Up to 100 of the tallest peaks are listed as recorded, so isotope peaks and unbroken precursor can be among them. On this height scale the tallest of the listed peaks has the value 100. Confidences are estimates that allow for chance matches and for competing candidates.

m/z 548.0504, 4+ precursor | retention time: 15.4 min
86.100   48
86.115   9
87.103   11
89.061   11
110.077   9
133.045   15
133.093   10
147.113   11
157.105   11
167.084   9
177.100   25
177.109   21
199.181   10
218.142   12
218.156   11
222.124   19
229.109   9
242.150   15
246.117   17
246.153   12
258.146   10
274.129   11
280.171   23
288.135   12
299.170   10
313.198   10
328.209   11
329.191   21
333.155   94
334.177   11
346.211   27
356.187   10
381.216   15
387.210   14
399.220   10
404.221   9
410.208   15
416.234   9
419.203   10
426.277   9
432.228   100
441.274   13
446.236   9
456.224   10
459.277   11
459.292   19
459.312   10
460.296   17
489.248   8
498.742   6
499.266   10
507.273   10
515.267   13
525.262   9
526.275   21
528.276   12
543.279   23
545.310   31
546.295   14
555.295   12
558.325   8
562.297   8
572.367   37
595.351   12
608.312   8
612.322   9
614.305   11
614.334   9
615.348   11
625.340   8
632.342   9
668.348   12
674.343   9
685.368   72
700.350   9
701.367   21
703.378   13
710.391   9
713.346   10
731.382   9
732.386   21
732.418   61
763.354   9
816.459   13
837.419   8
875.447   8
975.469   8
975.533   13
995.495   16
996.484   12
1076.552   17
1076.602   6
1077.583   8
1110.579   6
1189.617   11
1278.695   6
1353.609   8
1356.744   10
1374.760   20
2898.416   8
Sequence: (+57.02)-FQVISALPSLTGSVC(+57.02)LLQAK
Est. probability: 75%
Alternative assignments: something unlisted, probability 25%
Fragment matches: y1 at 147.113, y3 at 346.211, y4 at 459.292, y5 at 572.367, y6 at 732.418, y7^2 at 416.234, y9 at 975.533, b2 at 333.155, b3 at 432.228, b4 at 545.310, b5 at 632.342, b6 at 703.378, b7 at 816.459, y13-NH3 at 1356.744, b4-NH3 at 528.276, b5-H2O at 614.334, b6-H2O at 685.368, a1 at 177.100, a3 at 404.221, internal C(+57.02)LL at 387.210, internal C(+57.02)LLQ at 515.267, internal PSLTGS at 543.279, Imm-C(cam) at 133.045

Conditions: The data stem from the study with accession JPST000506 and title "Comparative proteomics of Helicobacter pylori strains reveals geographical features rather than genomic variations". Recorded for this sample: organism: Helicobacter pylori. The sample was digested using trypsin.